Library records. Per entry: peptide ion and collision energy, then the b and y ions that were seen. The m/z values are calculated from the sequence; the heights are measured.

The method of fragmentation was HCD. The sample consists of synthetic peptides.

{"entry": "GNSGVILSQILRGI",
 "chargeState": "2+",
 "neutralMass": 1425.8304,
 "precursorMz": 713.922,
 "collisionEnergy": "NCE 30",
 "ms2": [[172.072,0.110,"b2"],[189.123,0.020,"y2"],[259.104,0.090,"b3"],[316.125,0.100,"b4"],[345.224,0.290,"y3"],[415.194,0.200,"b5"],[458.309,0.190,"y4"],[528.278,0.110,"b6"],[571.393,0.150,"y5"],[641.362,0.050,"b7"],[699.451,0.200,"y6"],[786.483,0.840,"y7"],[899.567,0.930,"y8"],[969.536,0.030,"b10"],[1012.651,1.000,"y9"],[1111.720,0.100,"y10"],[1168.741,0.170,"y11"],[1255.773,0.060,"y12"]]}

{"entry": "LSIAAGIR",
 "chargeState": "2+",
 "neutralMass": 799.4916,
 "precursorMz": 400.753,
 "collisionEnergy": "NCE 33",
 "ms2": [[175.119,0.530,"y1"],[201.123,0.310,"b2"],[288.203,0.050,"y2"],[345.224,0.110,"y3"],[416.262,0.480,"y4"],[487.299,1.000,"y5"],[600.383,0.540,"y6"],[687.415,0.730,"y7"]]}

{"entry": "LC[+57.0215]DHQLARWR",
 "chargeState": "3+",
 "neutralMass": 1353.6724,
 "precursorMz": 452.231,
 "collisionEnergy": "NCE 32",
 "ms2": [[175.119,0.090,"y1"],[274.122,0.040,"b2"],[294.672,0.010,"y4++"],[351.214,0.030,"y5++"],[361.198,0.060,"y2"],[415.243,0.080,"y6++"],[483.773,0.920,"y7++"],[541.286,0.510,"y8++"],[588.336,0.020,"y4"],[621.301,1.000,"y9++"],[654.266,0.020,"b5"],[701.421,0.020,"y5"],[829.479,0.010,"y6"]]}

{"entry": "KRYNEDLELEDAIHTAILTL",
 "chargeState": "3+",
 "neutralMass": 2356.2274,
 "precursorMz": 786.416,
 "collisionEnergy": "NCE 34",
 "ms2": [[132.102,0.370,"y1"],[233.150,1.000,"y2"],[285.203,0.020,"b2"],[346.180,0.020,"b5++"],[346.234,0.040,"y3"],[403.693,0.160,"b6++"],[460.235,0.120,"b7++"],[524.757,0.230,"b8++"],[562.310,0.020,"b4"],[581.299,0.110,"b9++"],[645.820,0.040,"b10++"],[691.352,0.040,"b5"],[703.333,0.070,"b11++"],[738.852,0.100,"b12++"],[768.461,0.010,"y7"],[795.394,0.060,"b13++"],[806.379,0.140,"b6"],[863.923,0.170,"b14++"],[914.447,0.160,"b15++"],[919.463,0.070,"b7"],[949.966,0.360,"b16++"],[1006.508,0.250,"b17++"],[1048.506,0.110,"b8"],[1063.050,0.080,"b18++"],[1161.590,0.020,"b9"]]}

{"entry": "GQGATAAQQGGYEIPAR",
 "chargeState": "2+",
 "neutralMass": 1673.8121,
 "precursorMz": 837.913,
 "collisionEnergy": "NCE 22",
 "ms2": [[175.119,0.050,"y1"],[186.087,0.040,"b2"],[243.109,0.040,"b3"],[246.156,0.020,"y2"],[314.146,0.080,"b4"],[343.209,1.000,"y3"],[415.194,0.060,"b5"],[456.293,0.160,"y4"],[486.231,0.090,"b6"],[557.268,0.090,"b7"],[585.336,0.090,"y5"],[630.820,0.010,"y12++"],[681.344,0.060,"y13++"],[685.326,0.100,"b8"],[716.863,0.030,"y14++"],[745.373,0.140,"y15++"],[748.399,0.050,"y6"],[805.420,0.080,"y7"],[813.385,0.130,"b9"],[862.442,0.340,"y8"],[870.406,0.030,"b10"],[927.428,0.020,"b11"],[990.500,0.240,"y9"],[1090.491,0.040,"b12"],[1118.559,0.240,"y10"],[1189.596,0.260,"y11"],[1219.534,0.070,"b13"],[1260.633,0.160,"y12"],[1332.618,0.380,"b14"],[1361.681,0.130,"y13"],[1489.739,0.030,"y15"],[1500.708,0.020,"b16"]]}

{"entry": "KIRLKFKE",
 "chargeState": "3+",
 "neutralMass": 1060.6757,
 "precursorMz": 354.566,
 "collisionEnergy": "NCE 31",
 "ms2": [[148.060,0.513,"y1"],[242.186,0.162,"b2"],[276.155,0.162,"y2"],[393.771,0.730,"b6++"],[398.287,0.108,"b3"],[410.756,0.135,"y6++"],[423.224,0.108,"y3"],[467.298,1.000,"y7++"],[511.371,0.675,"b4"],[639.466,0.054,"b5"],[786.535,0.189,"b6"]]}

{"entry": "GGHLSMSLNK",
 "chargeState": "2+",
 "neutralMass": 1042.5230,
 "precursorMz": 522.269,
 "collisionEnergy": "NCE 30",
 "ms2": [[147.113,0.290,"y1"],[252.109,1.000,"b3"],[261.156,0.360,"y2"],[365.193,0.370,"b4"],[374.240,0.060,"y3"],[452.225,0.160,"b5"],[461.272,0.170,"y4"],[465.247,0.840,"y8++"],[493.758,0.090,"y9++"],[583.266,0.100,"b6"],[592.312,0.130,"y5"],[670.298,0.190,"b7"],[679.344,0.910,"y6"],[783.382,0.140,"b8"],[792.428,0.680,"y7"],[897.425,0.090,"b9"]]}

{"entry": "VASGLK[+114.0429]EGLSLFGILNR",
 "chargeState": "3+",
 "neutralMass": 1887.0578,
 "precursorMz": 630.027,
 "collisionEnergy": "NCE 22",
 "ms2": [[171.113,0.280,"b2"],[258.145,0.060,"b3"],[360.214,0.290,"y6++"],[402.246,0.200,"y3"],[416.756,0.080,"y7++"],[428.250,0.130,"b5"],[460.272,0.060,"y8++"],[485.272,0.080,"b9++"],[515.330,0.110,"y4"],[528.788,0.090,"b10++"],[572.352,0.750,"y5"],[585.330,0.320,"b11++"],[658.864,0.160,"b12++"],[670.388,0.060,"b6"],[687.375,0.080,"b13++"],[719.420,1.000,"y6"],[730.915,0.140,"y12++"],[799.431,0.080,"b7"],[815.967,0.150,"y14++"],[832.504,0.070,"y7"],[859.483,0.790,"y15++"],[895.002,0.090,"y16++"],[919.536,0.090,"y8"],[969.536,0.070,"b9"],[1056.568,0.120,"b10"],[1169.652,0.090,"b11"]]}

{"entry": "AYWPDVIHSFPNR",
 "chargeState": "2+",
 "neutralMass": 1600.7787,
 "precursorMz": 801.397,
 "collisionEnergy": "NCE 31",
 "ms2": [[175.119,0.140,"y1"],[235.108,0.100,"b2"],[379.191,0.070,"y6++"],[386.215,0.130,"y3"],[421.187,0.040,"b3"],[435.733,0.040,"y7++"],[485.267,0.060,"y8++"],[533.283,0.090,"y4"],[542.780,0.050,"y9++"],[591.307,0.590,"y10++"],[620.315,0.240,"y5"],[684.346,0.200,"y11++"],[757.374,0.400,"y6"],[870.458,0.200,"y7"],[969.526,0.140,"y8"],[1084.553,0.130,"y9"],[1181.606,1.000,"y10"],[1367.686,0.060,"y11"]]}